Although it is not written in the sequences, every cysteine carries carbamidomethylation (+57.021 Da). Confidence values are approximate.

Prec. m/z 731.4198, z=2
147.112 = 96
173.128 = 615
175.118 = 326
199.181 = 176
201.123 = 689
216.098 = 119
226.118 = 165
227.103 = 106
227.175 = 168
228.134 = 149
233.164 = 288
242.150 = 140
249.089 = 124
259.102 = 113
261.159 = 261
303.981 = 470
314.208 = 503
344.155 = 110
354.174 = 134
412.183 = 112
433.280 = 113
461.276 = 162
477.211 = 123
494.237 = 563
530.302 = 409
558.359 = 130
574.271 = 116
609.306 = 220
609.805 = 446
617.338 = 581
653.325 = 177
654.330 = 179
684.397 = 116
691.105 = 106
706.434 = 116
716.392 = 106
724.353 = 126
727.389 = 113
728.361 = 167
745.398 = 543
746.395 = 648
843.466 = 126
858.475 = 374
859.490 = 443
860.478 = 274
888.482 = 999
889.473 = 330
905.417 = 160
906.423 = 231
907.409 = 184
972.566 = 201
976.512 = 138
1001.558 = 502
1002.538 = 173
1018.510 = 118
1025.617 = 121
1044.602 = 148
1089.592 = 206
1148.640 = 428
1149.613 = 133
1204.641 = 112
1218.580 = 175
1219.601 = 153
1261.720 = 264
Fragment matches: y1 +K 147.11, y5 558.36, y9 888.48, y10 +L 1001.56, y11 +F 1148.64, y12 +L 1261.72, b2 +TV 201.12, b3 +L 314.21, b4 +F 461.28, a2 173.13, a4 433.28, int. GTG 216.10
Best hit: TVLFLGTGDGQLLK (0.90)
Modified residues: none | Molecular formula: C67H112N16O20 | Theoretical neutral mass: 1460.8239 Da | Explained intensity: 29% | Cleavages seen: 6 of 13 | Organism: Bos taurus | Order not fixed by the main ion series: T1-V2, G6-D9, G10-L13
Likely also present: GNSIIM[+15.9949]LEALERV, 2+, precursor 730.89. Ions: b3 259.10, y6 716.39, y8 976.51, y9 1089.59

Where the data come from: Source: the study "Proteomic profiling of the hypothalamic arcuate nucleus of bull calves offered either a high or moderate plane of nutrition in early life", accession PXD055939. Species of origin: Bos taurus. The study asks how a high versus moderate plane of nutrition from 2 to 12 weeks of age affects the proteome of the hypothalamic arcuate nucleus in dairy bull calves, in the context of earlier reproductive development. Arcuate nucleus tissue was collected at 12 weeks of age from calves in both diet groups and analysed by label-free proteomics, alongside miRNA and mRNA sequencing. Experimental condition: material: hypothalamic arcuate nucleus. Proteolytic enzyme: trypsin. Peptides were fragmented with HCD and the spectra were recorded on Q Exactive HF.